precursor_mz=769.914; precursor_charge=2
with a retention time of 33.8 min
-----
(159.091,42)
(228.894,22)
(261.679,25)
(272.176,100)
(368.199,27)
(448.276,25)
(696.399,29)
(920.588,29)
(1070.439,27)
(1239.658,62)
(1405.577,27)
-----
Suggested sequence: WLGGTLTNFTTISK, 60% / something else, 40%
Precursor neutral mass: 1537.813 Da
Marked peaks:
-----
(159.091,42) imm(W)
(228.894,22) n/a
(261.679,25) n/a
(272.176,100) a2
(368.199,27) n/a
(448.276,25) y4
(696.399,29) y6
(920.588,29) n/a
(1070.439,27) n/a
(1239.658,62) y12
(1405.577,27) n/a
-----

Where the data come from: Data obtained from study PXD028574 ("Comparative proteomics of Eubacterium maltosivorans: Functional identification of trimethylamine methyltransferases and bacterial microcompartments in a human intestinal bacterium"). Sample from Eubacterium maltosivorans. The peptides result from digestion with trypsin. Instrument = Orbitrap Exploris 480; fragmentation = HCD.